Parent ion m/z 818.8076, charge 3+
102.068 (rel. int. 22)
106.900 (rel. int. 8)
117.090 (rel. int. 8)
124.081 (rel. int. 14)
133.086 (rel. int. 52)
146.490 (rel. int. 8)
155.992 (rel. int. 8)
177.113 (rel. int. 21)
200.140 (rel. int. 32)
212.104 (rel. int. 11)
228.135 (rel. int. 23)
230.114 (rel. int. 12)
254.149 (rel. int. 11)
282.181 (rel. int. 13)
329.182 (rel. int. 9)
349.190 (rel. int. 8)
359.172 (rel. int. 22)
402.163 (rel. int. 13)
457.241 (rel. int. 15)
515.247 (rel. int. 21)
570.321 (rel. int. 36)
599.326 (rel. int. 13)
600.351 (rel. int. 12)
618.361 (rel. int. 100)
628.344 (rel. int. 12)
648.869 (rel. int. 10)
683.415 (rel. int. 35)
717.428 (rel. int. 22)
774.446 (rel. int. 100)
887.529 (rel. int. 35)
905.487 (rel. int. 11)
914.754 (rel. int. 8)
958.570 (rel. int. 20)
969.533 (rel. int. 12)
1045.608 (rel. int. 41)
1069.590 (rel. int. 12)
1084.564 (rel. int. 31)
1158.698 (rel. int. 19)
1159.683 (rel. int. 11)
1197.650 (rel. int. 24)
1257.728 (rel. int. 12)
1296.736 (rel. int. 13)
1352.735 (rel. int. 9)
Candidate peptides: {"NITQIISQADIVISALGVPNFLK": "99%"}
Molecular formula: C112H188N28O33
Precursor mass error: +4.7 ppm
Matched intensity: 68%
Protein: Bifunctional protein FolD (folD, F0RF32)
Protein's organism: Cellulophaga lytica
Stretches of unproven order: N1-I2, S7-A9, P19-K23
Explained peaks:
ion	m/z
a2	200.14
internal PN	212.10
b2	228.14
internal TQ	230.11
internal GVP	254.15
b3	329.18
internal PNF	359.17
internal SQAD	402.16
b4	457.24
b5	570.32
y5	618.36
b6	683.42
y6	717.43
y7	774.45
y8	887.53
y9	958.57
b9	969.53
y10	1045.61
b10	1084.56
y11	1158.70
b11	1197.65
b12	1296.74

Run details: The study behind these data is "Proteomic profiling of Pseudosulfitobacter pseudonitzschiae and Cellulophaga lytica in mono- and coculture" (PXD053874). Species in the dataset: Cellulophaga lytica and Pseudosulfitobacter pseudonitzschiae. Sample conditions: material: cells from agar colonies; medium: RMAR agar (1.2% agar). Cleavage enzyme: trypsin. Spectra from Orbitrap Exploris 480, fragmentation method HCD.